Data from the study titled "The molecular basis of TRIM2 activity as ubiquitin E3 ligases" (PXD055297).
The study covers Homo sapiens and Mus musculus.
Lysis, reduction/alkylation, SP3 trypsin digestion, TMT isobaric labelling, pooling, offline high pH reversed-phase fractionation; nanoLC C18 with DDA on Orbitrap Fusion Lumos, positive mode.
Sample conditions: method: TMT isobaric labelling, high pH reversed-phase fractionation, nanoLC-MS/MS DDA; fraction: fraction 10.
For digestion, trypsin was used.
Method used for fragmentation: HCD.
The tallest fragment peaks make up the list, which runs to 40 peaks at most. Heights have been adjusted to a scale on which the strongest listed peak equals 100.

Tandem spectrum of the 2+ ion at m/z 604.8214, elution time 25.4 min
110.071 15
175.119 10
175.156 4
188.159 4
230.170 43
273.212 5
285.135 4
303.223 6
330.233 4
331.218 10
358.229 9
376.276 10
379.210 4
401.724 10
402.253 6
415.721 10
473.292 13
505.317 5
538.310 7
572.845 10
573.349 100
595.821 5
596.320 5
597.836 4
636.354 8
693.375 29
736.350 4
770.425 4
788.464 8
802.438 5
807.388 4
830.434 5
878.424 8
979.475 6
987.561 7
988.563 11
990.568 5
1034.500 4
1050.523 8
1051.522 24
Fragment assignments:
m/z 175.119: y1 +R
m/z 379.210: y3 +FG
m/z 736.350: y6 +YGH
m/z 807.388: y7 +A
m/z 878.424: y8 +A
m/z 331.218: b1 +(tmt)-T
m/z 402.253: b2 +A
m/z 473.292: b3 +A
m/z 636.354: b4 +Y
m/z 693.375: b5 +G
m/z 830.434: b6 +H
m/z 415.721: b6++
m/z 303.223: a1
m/z 802.438: a6
m/z 595.821: precursor-H2O++
m/z 110.071: H immonium
m/z 230.170: cleaved tag
m/z 596.320: precursor-H2O++ isotope
Rank 1: (tmt)-TAAYGHFGR, high
Modifications: a TMT 6/10/11-plex tag on the N-terminus | Precursor mass error: -1.5 ppm | Explained intensity: 43% | Bond coverage: 7 of 8 | Observed mass: 1207.628 Da